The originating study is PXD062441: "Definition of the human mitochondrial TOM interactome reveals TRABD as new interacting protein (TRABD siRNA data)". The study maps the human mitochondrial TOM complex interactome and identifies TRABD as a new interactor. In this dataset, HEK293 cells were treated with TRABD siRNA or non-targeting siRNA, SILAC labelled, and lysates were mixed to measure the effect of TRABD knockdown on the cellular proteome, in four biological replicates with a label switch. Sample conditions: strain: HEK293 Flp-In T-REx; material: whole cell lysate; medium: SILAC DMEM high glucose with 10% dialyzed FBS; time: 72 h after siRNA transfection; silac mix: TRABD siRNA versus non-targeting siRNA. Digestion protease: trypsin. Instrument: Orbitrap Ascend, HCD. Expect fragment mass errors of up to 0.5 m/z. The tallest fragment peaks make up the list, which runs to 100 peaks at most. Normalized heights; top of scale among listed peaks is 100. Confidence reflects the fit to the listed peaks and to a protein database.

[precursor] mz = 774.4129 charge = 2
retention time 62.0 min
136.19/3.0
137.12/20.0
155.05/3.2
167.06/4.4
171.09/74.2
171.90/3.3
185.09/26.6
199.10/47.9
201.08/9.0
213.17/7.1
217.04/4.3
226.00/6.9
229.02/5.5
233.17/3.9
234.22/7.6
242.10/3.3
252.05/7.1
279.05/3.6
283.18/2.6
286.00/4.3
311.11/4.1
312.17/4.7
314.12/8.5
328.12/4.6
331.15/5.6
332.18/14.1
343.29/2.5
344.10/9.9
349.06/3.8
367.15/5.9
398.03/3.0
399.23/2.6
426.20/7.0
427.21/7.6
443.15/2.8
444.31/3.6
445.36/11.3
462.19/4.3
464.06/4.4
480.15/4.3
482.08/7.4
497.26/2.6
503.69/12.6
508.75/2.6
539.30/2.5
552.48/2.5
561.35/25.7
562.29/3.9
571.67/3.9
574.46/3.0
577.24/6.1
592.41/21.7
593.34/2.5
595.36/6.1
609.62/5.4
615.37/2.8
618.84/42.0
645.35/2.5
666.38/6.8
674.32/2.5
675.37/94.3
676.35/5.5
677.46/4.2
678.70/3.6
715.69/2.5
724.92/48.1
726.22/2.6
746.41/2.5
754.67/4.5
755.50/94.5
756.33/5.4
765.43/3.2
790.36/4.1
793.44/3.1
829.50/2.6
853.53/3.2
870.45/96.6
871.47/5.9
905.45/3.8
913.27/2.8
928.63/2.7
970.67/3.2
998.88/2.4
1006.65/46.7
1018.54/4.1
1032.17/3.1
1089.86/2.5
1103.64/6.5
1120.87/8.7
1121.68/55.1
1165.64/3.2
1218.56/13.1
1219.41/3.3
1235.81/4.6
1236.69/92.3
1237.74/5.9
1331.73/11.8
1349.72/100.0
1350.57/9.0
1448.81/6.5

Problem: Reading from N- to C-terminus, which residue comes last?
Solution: R (arginine).

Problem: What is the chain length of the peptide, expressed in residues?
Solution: 12 residues.

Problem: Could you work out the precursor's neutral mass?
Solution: Mass (neutral) 1546.811 Da, computed as (m/z − 1.00728) × 2.

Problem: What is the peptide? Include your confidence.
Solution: VVLDDK(+8)DYFLFR(+10)
Assignment confidence: 0.99

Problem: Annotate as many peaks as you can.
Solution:
m/z 136.19: Imm-Y
m/z 171.09: a2
m/z 185.09: y1
m/z 199.10: b2
m/z 314.12: y2-H2O
m/z 332.18: y2
m/z 445.36: y3
m/z 503.69: y7²⁺
m/z 561.35: y8²⁺
m/z 574.46: y4-H2O
m/z 592.41: y4
m/z 593.34: y4 13C
m/z 618.84: y9²⁺
m/z 675.37: y10²⁺
m/z 724.92: y11²⁺
m/z 755.50: y5
m/z 756.33: y5 13C
m/z 793.44: b7
m/z 853.53: y6-NH3
m/z 870.45: y6
m/z 871.47: y6 13C
m/z 1006.65: y7
m/z 1121.68: y8
m/z 1218.56: y9-H2O
m/z 1219.41: y9-H2O 13C
m/z 1236.69: y9
m/z 1237.74: y9 13C
m/z 1331.73: y10-H2O
m/z 1349.72: y10
m/z 1350.57: y10 13C
m/z 1448.81: y11

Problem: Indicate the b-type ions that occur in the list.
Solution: b2 and b7.

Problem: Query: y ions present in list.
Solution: y1, y2, y3, y4, y5, y6, y7, y8, y9, y10 and y11.

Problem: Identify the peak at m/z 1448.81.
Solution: The ion observed at m/z 1448.81 is y11. It represents the last 11 residues (VLDDKDYFLFR), charge 1+.